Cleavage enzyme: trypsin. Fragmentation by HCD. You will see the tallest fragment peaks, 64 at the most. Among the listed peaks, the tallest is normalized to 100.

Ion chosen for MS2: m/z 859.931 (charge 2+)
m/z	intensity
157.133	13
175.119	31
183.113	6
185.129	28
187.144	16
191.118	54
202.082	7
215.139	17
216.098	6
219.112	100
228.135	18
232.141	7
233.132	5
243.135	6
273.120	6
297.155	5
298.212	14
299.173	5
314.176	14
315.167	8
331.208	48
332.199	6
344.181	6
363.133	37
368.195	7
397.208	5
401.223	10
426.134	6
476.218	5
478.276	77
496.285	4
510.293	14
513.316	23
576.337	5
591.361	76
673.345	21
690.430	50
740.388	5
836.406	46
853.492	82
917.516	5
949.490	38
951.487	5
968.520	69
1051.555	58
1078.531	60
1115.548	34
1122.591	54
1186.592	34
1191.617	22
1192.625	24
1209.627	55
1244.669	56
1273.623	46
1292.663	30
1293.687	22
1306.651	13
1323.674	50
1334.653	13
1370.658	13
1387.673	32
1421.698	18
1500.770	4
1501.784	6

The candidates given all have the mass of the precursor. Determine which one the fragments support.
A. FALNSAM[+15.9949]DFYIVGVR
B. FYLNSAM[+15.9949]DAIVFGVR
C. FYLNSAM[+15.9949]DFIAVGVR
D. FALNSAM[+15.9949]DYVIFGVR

FALNSAM[+15.9949]DYVIFGVR, choice D.

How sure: 0.99
Marked peaks:
| m/z | ion |
|---|---|
| 175.119 | y1+ |
| 331.208 | y3+ |
| 478.276 | y4+ |
| 591.361 | y5+ |
| 690.430 | y6+ |
| 853.492 | y7+ |
| 968.520 | y8+ |
| 1115.548 | y9+ |
| 1186.592 | y10+ |
| 1273.623 | y11+ |
| 1387.673 | y12+ |
| 219.112 | b2+ |
| 332.199 | b3+ |
| 951.487 | y8-NH3+ |
| 1051.555 | y9-CH4SO+ |
| 1122.591 | y10-CH4SO+ |
| 1209.627 | y11-CH4SO+ |
| 1323.674 | y12-CH4SO+ |
| 191.118 | a2+ |
| 157.133 | int AL-CO |
| 185.129 | int AL |
| 202.082 | int NS |
| 228.135 | int LN |
| 273.120 | int NSA |
| 297.155 | int LNS-H2O |
| 299.173 | int ALN |
| 315.167 | int LNS |
| 426.134 | int M[+15.9949]DY |